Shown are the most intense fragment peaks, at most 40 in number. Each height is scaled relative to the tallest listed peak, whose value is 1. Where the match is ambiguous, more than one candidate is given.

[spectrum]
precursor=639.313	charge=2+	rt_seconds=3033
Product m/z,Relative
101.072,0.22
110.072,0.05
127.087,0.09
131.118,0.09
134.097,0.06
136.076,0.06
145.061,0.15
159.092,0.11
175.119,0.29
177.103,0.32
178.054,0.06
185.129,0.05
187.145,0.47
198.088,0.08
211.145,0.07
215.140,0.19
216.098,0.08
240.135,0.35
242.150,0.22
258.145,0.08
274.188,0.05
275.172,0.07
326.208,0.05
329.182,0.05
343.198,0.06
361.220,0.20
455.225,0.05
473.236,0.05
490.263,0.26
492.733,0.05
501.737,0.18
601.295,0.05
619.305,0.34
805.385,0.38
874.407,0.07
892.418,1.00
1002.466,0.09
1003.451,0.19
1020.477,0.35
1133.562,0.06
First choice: (carb)-TLQSWEESVR
Chance of being right: 0.90
Modified residues: carbamylation on the N-terminus
Backbone bonds with an ion: 9 of 9
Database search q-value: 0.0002
Source protein: Outer membrane protein OprM (oprM, A0A0S4KS28)
Residues: 188-197
Protein's organism: Candidatus Nitrospira
Precursor neutral mass: 1276.611 Da
Ion assignments:
101.072 imm(Q)
145.061 b1
159.092 imm(W)
175.119 y1
198.088 internal QS-H2O
216.098 internal QS
240.135 b2-H2O
242.150 internal LQ
258.145 b2
274.188 y2
329.182 internal LQS
361.220 y3
455.225 b4-H2O
473.236 b4
490.263 y4
501.737 y8-H2O 2+
601.295 y5-H2O
619.305 y5
805.385 y6
874.407 y7-H2O
892.418 y7
1002.466 y8-H2O
1003.451 y8-NH3
1020.477 y8
1133.562 y9

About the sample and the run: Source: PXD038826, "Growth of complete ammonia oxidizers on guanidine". Organism of origin: Candidatus Nitrospira inopinata. The protease here was trypsin. Peptides were fragmented with HCD and the spectra were recorded on Q Exactive HF.